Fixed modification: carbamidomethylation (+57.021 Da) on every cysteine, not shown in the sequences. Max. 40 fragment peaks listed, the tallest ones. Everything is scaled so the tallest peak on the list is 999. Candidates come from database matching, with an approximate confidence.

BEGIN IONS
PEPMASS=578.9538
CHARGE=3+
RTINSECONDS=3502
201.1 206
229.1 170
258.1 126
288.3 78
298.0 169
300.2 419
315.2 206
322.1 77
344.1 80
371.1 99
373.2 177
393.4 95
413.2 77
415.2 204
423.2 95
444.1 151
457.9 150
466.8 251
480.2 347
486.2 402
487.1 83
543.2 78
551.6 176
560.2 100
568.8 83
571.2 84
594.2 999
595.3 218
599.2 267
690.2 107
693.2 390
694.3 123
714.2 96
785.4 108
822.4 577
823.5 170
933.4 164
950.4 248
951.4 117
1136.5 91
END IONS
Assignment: ADIDALWQEVNGTFR
Estimated confidence: 99%
Calculated mass: 1733.8373 Da
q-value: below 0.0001
From protein: Amidohydrolase AmhX (amhX, P54983)
Position in protein: 71-85
Measured neutral mass: 1733.840 Da
Order taken from the database: A1-D4, F14-R15
Fragment ions:
- 300.2: b3 or b6++
- 322.1: y2
- 393.4: b7++
- 415.2: b4
- 423.2: y3
- 466.8: y8-H2O++
- 480.2: y4
- 486.2: b5
- 487.1: b5 M+1
- 560.2: y9-NH3++ or y9-H2O++
- 568.8: y9++
- 571.2: b10++ or a6
- 594.2: y5
- 595.3: y5 M+1
- 599.2: b6
- 693.2: y6
- 694.3: y6 M+1
- 785.4: b7
- 822.4: y7
- 823.5: y7 M+1
- 933.4: y8-NH3
- 950.4: y8
- 951.4: y8 M+1
- 1136.5: y9

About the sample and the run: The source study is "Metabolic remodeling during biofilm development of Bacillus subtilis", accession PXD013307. The biological source of the sample is Bacillus subtilis subsp. subtilis NCIB 3610 = ATCC 6051 = DSM 10. Conditions of this sample: strain: NCIB 3610; material: pellicle biofilm cells; time: 32 h. Peptides were produced with trypsin as the protease. Peptides were fragmented with HCD. The fragment scans are low resolution (about ±0.5 m/z).